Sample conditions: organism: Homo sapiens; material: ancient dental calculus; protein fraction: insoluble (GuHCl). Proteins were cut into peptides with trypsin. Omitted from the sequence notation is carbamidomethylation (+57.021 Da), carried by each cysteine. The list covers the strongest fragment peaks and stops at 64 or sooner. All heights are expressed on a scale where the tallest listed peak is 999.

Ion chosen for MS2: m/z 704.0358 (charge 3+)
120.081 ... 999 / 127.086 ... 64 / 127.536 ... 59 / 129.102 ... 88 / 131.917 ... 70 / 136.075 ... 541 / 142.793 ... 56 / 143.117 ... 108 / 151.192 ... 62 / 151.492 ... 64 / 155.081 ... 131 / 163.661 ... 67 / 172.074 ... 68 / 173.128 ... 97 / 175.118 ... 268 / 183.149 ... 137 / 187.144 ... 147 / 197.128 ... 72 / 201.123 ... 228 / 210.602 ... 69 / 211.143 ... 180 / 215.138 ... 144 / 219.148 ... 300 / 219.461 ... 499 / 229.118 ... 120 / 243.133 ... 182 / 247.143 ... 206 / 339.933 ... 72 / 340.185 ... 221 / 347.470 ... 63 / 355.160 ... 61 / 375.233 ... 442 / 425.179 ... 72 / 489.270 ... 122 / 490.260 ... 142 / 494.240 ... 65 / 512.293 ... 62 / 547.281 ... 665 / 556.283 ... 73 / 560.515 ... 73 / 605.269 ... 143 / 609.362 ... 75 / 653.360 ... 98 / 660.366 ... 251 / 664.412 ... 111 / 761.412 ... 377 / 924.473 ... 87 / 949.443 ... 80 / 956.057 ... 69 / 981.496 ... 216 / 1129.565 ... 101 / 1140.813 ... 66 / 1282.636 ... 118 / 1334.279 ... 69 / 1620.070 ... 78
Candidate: FVIEPLEPGFGYTLGN(+0.98)SLR
Conf.: possible
Close rivals: FVLEPLEPGFGYTLGN(+0.98)SLR, possible
Annotated peaks (best match): immonium F 120.081, PG-CO internal 127.086, immonium Y 136.075, PG internal 155.081, SL-CO internal 173.128, y1 175.118, PL-CO internal 183.149, TL-CO internal 187.144, TL-H2O internal 197.128, SL internal 201.123, PL internal 211.143, TL internal 215.138, a2 219.148, IE internal 243.133, b2 247.143, IEP internal 340.185, y3 375.233, GFGY internal 425.179, b4 489.270, y4 490.260, y5 547.281, y6 660.366, y7 761.412, y8 924.473, y9 981.496, y12 1282.636